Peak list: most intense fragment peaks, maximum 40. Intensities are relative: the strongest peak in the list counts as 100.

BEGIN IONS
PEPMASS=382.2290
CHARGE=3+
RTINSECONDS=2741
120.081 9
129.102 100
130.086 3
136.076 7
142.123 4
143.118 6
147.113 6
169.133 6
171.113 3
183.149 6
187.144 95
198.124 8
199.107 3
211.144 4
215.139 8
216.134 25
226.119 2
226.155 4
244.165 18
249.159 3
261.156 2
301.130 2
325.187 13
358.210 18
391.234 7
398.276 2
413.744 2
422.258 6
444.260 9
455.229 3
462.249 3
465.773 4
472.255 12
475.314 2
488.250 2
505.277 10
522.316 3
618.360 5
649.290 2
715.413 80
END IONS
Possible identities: {"TLSKPINFPK": "99%"}
PTMs: none
Calculated monoisotopic mass: 1143.6652 Da
Share of listed intensity explained: 88%
Source protein: 3-hydroxyanthranilate 3,4-dioxygenase (BNA1, A0A0F7SSL1)
Protein positions: 28-37
Organism: Phaffia rhodozyma
Measured neutral mass: 1143.665 Da
Specificity: one end was not made by the enzyme
Order taken from the database: none
What each peak is:
120.081 → immonium F
129.102 → y1-H2O
130.086 → y1-NH3
147.113 → y1
183.149 → int(PI-CO)
187.144 → a2
198.124 → int(SK-H2O)
211.144 → int(PI)
215.139 → b2
216.134 → int(SK)
226.155 → y2-H2O
244.165 → y2
325.187 → int(PIN)
358.210 → y6^2+
391.234 → y3
413.744 → y7-NH3^2+
422.258 → y7^2+
465.773 → y8^2+
472.255 → int(PINF)
488.250 → y4-NH3
505.277 → y4
522.316 → y9^2+
618.360 → y5
715.413 → y6

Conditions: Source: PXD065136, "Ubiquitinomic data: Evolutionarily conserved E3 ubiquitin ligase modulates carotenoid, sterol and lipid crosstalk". Sample origin: Phaffia rhodozyma. Sample conditions: strain: CBS 6938; material: cells; time: 12 h culture; extract: K-ε-GG ubiquitin remnant peptide enrichment. Proteins were proteolysed with trypsin. Instrument: Q Exactive HF-X; fragmentation: HCD.